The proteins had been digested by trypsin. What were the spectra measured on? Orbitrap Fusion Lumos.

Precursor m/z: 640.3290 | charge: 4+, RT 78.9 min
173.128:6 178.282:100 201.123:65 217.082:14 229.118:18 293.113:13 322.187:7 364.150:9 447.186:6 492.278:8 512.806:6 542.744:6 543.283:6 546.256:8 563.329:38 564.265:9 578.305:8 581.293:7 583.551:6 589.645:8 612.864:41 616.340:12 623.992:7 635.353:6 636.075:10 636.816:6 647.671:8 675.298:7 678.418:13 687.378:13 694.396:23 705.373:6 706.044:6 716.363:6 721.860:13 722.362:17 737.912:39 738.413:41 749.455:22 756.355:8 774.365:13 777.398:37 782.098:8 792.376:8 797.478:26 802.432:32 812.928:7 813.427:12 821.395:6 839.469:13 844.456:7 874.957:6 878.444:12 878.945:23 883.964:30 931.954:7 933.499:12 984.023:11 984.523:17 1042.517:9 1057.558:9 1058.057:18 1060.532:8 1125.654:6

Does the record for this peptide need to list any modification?
Nope.

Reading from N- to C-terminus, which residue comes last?
Lysine, i.e. K.

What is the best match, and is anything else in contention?
DISEFTVYESYVTQVPLHFRK
Probability correct: 99%

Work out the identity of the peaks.
797.478 -> y6+; 512.806 -> y8++; 1125.654 -> y9+; 563.329 -> y9++; 612.864 -> y10++; 694.396 -> y11++; 737.912 -> y12++; 492.278 -> y12+++; 802.432 -> y13++; 883.964 -> y14++; 589.645 -> y14+++; 933.499 -> y15++; 984.023 -> y16++; 1057.558 -> y17++; 705.373 -> y17+++; 777.398 -> y19+++; 229.118 -> b2+; 792.376 -> b7+; 874.957 -> y14-H2O++; 675.298 -> b6-H2O+; 774.365 -> b7-H2O+; 201.123 -> a2+; 636.075 -> parent-NH3++++; 217.082 -> int(SE); 293.113 -> int(YE); 364.150 -> int(SEF); 738.413 -> y12++ isotope; 984.523 -> y16++ isotope; 1058.057 -> y17++ isotope

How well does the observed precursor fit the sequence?
The theoretical value, m/z 640.3286, yields a relative error of +0.6 ppm.

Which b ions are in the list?
b2 and b7.